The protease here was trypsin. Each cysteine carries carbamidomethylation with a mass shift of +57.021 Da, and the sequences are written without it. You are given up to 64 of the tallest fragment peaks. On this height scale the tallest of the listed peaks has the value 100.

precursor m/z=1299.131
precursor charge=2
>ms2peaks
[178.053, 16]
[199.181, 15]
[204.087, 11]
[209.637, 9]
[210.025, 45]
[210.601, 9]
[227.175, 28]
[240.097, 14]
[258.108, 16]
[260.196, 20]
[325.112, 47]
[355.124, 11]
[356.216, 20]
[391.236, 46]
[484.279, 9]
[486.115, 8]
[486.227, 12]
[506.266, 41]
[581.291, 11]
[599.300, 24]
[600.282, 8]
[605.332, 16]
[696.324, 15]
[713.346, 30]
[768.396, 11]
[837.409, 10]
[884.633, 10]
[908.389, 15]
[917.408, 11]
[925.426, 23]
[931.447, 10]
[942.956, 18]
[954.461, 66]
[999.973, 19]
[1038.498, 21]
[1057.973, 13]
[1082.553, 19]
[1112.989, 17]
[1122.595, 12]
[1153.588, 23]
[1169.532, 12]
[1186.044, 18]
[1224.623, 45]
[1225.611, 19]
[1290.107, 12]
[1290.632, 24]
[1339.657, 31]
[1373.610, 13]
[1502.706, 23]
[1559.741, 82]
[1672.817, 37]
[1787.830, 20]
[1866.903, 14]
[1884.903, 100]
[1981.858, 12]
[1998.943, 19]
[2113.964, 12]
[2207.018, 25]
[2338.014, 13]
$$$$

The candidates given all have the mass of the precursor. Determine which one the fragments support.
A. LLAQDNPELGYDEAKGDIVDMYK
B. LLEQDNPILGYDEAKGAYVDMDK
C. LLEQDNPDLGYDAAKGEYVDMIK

Candidate C. The b and y ions that match come to 3 for A, 12 for B and 31 for C.

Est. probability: 99%
Matched peaks: 260.196: y2; 391.236: y3; 506.266: y4; 605.332: y5; 768.396: y6; 954.461: y8; 1082.553: y9; 1153.588: y10; 1224.623: y11; 1339.657: y12; 1502.706: y13; 1559.741: y14; 1672.817: y15; 1787.830: y16; 1884.903: y17; 942.956: y17^2; 1998.943: y18; 999.973: y18^2; 2113.964: y19; 1186.044: y21^2; 227.175: b2; 356.216: b3; 484.279: b4; 599.300: b5; 713.346: b6; 925.426: b8; 1038.498: b9; 1373.610: b12; 2207.018: b20; 2338.014: b21; 1169.532: b21^2; 1866.903: y17-H2O; 1112.989: y20-NH3^2; 581.291: b5-H2O; 696.324: b6-NH3; 908.389: b8-NH3; 199.181: a2; 1290.107: precursor-H2O^2; 1290.632: precursor-NH3^2; 240.097: internal EQ-H2O; 258.108: internal EQ